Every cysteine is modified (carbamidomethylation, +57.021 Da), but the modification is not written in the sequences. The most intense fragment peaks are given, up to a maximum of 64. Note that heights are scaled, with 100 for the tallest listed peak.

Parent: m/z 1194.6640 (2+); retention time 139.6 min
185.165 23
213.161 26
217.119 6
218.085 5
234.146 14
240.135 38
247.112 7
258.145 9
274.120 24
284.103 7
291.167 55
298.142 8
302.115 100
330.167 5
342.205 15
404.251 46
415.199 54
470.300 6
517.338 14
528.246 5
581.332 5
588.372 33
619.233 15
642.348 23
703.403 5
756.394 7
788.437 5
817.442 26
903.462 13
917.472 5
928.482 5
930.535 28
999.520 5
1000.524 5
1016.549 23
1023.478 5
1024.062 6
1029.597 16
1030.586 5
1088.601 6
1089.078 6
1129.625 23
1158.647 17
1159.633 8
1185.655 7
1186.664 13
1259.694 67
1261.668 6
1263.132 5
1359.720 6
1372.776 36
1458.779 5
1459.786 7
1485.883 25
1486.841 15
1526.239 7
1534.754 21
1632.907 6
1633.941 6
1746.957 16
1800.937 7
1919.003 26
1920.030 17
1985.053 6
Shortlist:
1) VLEKGDNFLITEVLNDALLGSK (99%)
Chemical formula: C107H178N26O35; Theoretical neutral mass: 2387.2948 Da; Share of listed intensity explained: 63%; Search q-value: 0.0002; From protein: Pyruvate kinase (NEMVEDRAFT_v1g157664, A7RER9); Precursor neutral mass: 2387.313 Da; Residues the ladder does not order: V1-L2, G5-D6, S21-K22
What each peak is:
185.165 23 a2
213.161 26 b2
217.119 6 y2-NH3
218.085 5 none
234.146 14 y2
240.135 38 int EK-H2O
247.112 7 none
258.145 9 int EK
274.120 24 none
284.103 7 none
291.167 55 y3
298.142 8 none
302.115 100 none
330.167 5 int TEV
342.205 15 b3
404.251 46 y4
415.199 54 none
470.300 6 b4
517.338 14 y5
528.246 5 none
581.332 5 none
588.372 33 y6
619.233 15 none
642.348 23 b6
703.403 5 y7
756.394 7 b7
788.437 5 none
817.442 26 y8
903.462 13 b8
917.472 5 none
928.482 5 none
930.535 28 y9
999.520 5 b9-NH3
1000.524 5 b9-NH3 M+1
1016.549 23 b9
1023.478 5 none
1024.062 6 y19²⁺
1029.597 16 y10
1030.586 5 none
1088.601 6 none
1089.078 6 none
1129.625 23 b10
1158.647 17 y11
1159.633 8 none
1185.655 7 precursor-H2O²⁺
1186.664 13 none
1259.694 67 y12
1261.668 6 none
1263.132 5 none
1359.720 6 b12
1372.776 36 y13
1458.779 5 b13
1459.786 7 b13 M+1
1485.883 25 none
1486.841 15 none
1526.239 7 none
1534.754 21 none
1632.907 6 y15
1633.941 6 none
1746.957 16 y16
1800.937 7 b16
1919.003 26 y18
1920.030 17 none
1985.053 6 b18

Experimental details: The sample is from Nematostella vectensis. The proteins were cleaved with trypsin. Tandem mass spectra were obtained on Q Exactive by means of HCD fragmentation.